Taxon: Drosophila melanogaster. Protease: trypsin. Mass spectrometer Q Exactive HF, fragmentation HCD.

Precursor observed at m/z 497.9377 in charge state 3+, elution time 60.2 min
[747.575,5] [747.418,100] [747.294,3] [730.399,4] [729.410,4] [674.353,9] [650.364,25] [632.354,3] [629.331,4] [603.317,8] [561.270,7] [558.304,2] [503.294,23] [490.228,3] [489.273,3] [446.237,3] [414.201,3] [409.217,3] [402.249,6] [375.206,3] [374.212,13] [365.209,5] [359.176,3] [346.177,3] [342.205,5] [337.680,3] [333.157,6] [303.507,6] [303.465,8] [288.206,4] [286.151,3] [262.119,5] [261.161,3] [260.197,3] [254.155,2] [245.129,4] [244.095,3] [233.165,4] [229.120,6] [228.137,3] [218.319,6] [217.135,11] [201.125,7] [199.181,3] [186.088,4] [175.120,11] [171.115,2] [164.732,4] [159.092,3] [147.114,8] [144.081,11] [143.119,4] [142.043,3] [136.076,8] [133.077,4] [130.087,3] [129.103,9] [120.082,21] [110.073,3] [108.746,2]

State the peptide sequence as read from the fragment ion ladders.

With m/z 497.9377 and charge 3+, the precursor has a neutral mass of 1490.791 Da.

Take water plus a proton (19.018) as the start and read the y series from the C-terminus:
y1 175.120: +156.102 = R
y3 402.249: +227.129 = maybe A + R, or L/I + N, or Q + V; order not shown
y4 503.294: +101.045 = T
y5 650.364: +147.070 = F
y6 747.418: +97.054 = P
Gap from the last y ion to MH+: 744.38 = a gap, not read here

From a start of one proton (1.007), the b ions read from the N-terminal end:
b2 229.120: +228.113 = maybe D + L/I, or E + V, or M + P; order not shown
b3 342.205: +113.085 = L/I
b4 489.273: +147.068 = F
b5 603.317: +114.044 = N
b6 674.353: +71.036 = A

Joining the ladders at b 674.353 and y 747.418: 71.03 = A

That gives [228.113 Da]LFNAAPFT[227.129 Da]R; these steps do not settle the rest. I and L are not distinguished.

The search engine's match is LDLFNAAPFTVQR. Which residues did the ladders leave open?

LD accounts for the 228.113 gap (calc. 228.111).
VQ accounts for the 227.129 gap (calc. 227.127).
Its calculated mass is 1490.788 Da, and the precursor gives 1490.791.

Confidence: confident, 99%
Interpreted peaks: 120.082 immonium F; 175.120 y1; 186.088 internal-NA; 201.125 a2; 217.135 internal-PF-CO; 228.137 internal-VQ; 229.120 b2; 233.165 internal-LF-CO; 245.129 internal-PF; 261.161 internal-LF; 262.119 internal-FN; 286.151 y2-NH3; 333.157 internal-FNA; 342.205 b3; 346.177 internal-PFT; 365.209 y6-H2O^2+; 374.212 y6^2+; 375.206 internal-LFN; 402.249 y3; 489.273 b4; 503.294 y4; 603.317 b5; 632.354 y11^2+; 650.364 y5; 674.353 b6; 729.410 y6-H2O; 730.399 y6-NH3; 747.418 y6